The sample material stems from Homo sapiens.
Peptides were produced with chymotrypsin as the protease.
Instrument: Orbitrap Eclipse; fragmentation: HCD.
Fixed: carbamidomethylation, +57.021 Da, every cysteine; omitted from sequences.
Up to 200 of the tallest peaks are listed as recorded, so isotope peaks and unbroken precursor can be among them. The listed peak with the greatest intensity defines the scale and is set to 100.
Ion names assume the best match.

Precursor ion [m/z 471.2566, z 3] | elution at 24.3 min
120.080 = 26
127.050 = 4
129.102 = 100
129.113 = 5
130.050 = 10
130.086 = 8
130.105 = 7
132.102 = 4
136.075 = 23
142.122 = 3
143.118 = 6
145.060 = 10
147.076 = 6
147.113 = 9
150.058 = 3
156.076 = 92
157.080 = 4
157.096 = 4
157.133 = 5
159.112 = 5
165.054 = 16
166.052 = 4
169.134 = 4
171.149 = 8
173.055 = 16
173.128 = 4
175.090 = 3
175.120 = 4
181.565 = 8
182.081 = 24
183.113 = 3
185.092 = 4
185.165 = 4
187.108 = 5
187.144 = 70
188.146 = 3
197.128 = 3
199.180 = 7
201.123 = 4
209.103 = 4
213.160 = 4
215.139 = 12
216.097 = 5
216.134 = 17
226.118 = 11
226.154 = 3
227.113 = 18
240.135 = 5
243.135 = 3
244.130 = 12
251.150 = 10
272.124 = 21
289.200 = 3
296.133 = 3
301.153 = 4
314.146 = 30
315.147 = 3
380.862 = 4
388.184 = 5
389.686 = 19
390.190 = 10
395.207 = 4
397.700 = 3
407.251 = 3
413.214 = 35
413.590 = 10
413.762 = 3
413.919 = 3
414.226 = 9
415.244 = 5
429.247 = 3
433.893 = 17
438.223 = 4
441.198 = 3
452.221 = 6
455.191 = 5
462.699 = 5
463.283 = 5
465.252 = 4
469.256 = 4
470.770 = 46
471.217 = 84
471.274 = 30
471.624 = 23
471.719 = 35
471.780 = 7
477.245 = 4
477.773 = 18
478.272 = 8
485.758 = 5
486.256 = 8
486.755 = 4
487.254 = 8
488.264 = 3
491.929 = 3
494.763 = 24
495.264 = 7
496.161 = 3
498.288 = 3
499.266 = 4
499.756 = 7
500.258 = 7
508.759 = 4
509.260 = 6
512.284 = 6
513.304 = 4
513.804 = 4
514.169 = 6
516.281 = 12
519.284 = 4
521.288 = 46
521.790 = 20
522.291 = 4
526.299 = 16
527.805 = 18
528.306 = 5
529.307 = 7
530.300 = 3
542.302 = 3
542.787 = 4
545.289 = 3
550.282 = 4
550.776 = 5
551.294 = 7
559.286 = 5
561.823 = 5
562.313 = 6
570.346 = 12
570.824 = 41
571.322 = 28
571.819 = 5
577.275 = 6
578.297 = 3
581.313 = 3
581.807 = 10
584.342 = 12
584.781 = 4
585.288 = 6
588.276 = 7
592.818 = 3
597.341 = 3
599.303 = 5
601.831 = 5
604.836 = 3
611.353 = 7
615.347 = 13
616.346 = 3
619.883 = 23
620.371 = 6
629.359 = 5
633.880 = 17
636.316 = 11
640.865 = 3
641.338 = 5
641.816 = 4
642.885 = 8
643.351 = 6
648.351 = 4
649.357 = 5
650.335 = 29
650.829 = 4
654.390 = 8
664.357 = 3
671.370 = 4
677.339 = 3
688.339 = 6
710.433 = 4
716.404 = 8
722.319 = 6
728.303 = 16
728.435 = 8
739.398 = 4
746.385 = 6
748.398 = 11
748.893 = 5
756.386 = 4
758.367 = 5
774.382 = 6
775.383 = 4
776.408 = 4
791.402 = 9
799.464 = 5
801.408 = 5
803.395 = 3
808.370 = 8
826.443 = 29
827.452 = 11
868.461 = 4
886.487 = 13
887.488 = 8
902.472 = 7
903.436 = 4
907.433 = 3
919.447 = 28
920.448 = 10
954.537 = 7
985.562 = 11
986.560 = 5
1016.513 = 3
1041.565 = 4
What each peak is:
156.076: y1 +H
227.113: y2 +A
314.146: y3 +S
413.214: y4 +V
526.299: y5 +I
654.390: y6 +K
826.443: y8 +GD
954.537: y9 +K
477.773: y9(2+)
1041.565: y10 +S
521.288: y10(2+)
570.824: y11(2+) +V
173.055: b2 +DG
272.124: b3 +V
758.367: b8
209.103: y2-H2O
296.133: y3-H2O
395.207: y4-H2O
469.256: y9-NH3(2+)
512.284: y10-H2O(2+)
561.823: y11-H2O(2+)
562.313: y11-NH3(2+)
611.353: y12-H2O(2+)
145.060: a2
244.130: a3
465.252: prec-H2O(3+)
301.153: KGD internal
388.184: SKGD internal
429.247: KGDK internal
157.080: y1+i
315.147: y3+i
478.272: y9(2+)+i
521.790: y10(2+)+i
522.291: y10(2+)+2i
571.322: y11(2+)+i
571.819: y11(2+)+2i
827.452: y8+i
Candidate peptides:
#1 DGVVSKGDKIVSAH (almost certain, 99%)
Elemental formula: C60H102N18O21
Theoretical neutral mass: 1410.7467 Da
Share of listed intensity explained: 27%
Bond coverage: 11 of 13
Protein's organism: Homo sapiens